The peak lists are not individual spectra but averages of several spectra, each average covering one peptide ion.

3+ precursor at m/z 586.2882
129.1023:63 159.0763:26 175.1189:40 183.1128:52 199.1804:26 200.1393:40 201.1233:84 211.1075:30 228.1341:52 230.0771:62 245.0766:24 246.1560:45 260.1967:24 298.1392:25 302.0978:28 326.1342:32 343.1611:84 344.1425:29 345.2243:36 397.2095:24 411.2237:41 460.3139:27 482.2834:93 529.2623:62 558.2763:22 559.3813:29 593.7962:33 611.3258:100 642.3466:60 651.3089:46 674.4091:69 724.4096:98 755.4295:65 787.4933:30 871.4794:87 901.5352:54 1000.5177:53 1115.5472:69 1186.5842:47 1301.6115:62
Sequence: INDLDADEFLEHVAR, confident, 99%
Formula: C76H117N21O27; Matched intensity: 61%; Cleavages seen: 13 of 14; From protein: Endo-type membrane-bound lytic murein transglycosylase A (emtA, P0C960); Residues: 168-182; Protein's organism: Escherichia coli
Fragment matches: 175.1189 -> y1, 200.1393 -> a2, 211.1075 -> b2-NH3, 228.1341 -> b2, 230.0771 -> int ND, 245.0766 -> int DE, 246.1560 -> y2, 302.0978 -> int DAD, 326.1342 -> b3-NH3, 343.1611 -> b3, 344.1425 -> int DLD, 345.2243 -> y3, 482.2834 -> y4, 558.2763 -> y9^2, 593.7962 -> y10^2, 611.3258 -> y5, 651.3089 -> y11^2, 724.4096 -> y6, 871.4794 -> y7, 1000.5177 -> y8, 1115.5472 -> y9, 1186.5842 -> y10, 1301.6115 -> y11

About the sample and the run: Source organism: Escherichia coli. Which fragmentation method? HCD.